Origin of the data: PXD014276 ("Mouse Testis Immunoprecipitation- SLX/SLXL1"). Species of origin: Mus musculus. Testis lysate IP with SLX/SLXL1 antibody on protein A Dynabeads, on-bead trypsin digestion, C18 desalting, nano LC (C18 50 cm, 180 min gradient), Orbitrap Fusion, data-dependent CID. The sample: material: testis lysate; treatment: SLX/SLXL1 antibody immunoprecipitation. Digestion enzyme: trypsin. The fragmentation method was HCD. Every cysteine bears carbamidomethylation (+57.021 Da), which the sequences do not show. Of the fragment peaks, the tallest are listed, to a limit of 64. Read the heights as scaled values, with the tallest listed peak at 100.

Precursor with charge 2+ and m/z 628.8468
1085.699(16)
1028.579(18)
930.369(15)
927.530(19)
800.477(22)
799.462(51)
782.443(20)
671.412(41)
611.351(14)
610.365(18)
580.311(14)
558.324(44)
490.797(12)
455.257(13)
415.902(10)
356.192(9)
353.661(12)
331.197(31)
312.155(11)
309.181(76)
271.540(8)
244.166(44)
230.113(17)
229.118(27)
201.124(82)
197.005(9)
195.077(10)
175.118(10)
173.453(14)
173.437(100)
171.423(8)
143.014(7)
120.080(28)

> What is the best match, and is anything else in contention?
DLTQQINLSPK
Assignment confidence: 99%

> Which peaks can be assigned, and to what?
244.17 is y2; 331.20 is y3; 558.32 is y5; 671.41 is y6; 799.46 is y7; 927.53 is y8; 1028.58 is y9; 229.12 is b2; 782.44 is y7-17; 455.26 is y8-18(2+); 312.16 is b3-18; 201.12 is a2; 230.11 is internal-TQ; 356.19 is internal-QIN

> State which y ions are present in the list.
y2, y3, y5, y6, y7, y8 and y9.

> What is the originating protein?
Piwi-like protein 2 (Piwil2, Q8CDG1), residues 514 to 524.

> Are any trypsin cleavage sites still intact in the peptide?
No, none.

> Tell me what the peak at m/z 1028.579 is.
m/z 1028.579 = y9; the last 9 residues (TQQINLSPK), charge 1+.